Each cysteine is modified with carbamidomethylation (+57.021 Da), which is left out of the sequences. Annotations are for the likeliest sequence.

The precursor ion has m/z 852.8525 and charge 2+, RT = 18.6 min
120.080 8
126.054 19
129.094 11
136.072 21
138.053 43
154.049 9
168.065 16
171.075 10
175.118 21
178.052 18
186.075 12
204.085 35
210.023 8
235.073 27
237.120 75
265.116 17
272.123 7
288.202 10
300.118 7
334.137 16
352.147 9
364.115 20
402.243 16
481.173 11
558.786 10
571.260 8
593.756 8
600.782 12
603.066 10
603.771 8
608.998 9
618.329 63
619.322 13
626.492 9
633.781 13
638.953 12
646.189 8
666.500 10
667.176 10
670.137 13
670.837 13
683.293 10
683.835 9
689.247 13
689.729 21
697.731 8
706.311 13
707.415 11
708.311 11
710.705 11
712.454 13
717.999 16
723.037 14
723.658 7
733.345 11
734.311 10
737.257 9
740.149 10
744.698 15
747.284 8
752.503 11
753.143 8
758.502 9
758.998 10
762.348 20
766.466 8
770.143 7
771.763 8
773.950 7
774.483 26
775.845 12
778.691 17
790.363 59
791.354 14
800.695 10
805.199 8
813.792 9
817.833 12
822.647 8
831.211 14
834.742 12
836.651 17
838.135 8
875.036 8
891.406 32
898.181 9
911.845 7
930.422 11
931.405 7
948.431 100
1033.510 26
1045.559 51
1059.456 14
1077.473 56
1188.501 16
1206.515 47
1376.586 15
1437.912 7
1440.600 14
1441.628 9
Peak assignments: 948.431 is y9 | 237.120 is a2 | 790.363 is y7 | 1077.473 is y10 | 1206.515 is y11 | 891.406 is y8 | 136.072 is imm Y | 175.118 is y1 | 364.115 is internal-SM(ox)E | 265.116 is b2 | 334.137 is b3-H2O | 402.243 is y3 | 1188.501 is y11-H2O | 1376.586 is y13-CH4SO | 1059.456 is y10-H2O | 930.422 is y9-H2O | 481.173 is b4-H2O | 733.345 is y6 | 288.202 is y2 | 352.147 is b3 | 931.405 is y9-NH3
Peptide call: TYSM(ox)EEGTGDSENLR
Assignment confidence: 99%
Other contenders: nothing close
Mods: oxidation on M4
Formula: C67H105N19O31S
Calculated monoisotopic mass: 1703.6945 Da
Bond coverage: 11 of 14
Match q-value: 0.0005
Order not shown by the fragments: T1-Y2, D10-E12

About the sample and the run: Organism(s): Mus musculus. The sample: extract: anti-Kv1.2 immunoprecipitate (CHAPS-solubilised). Enzyme used for proteolysis: trypsin. MS used: Q Exactive.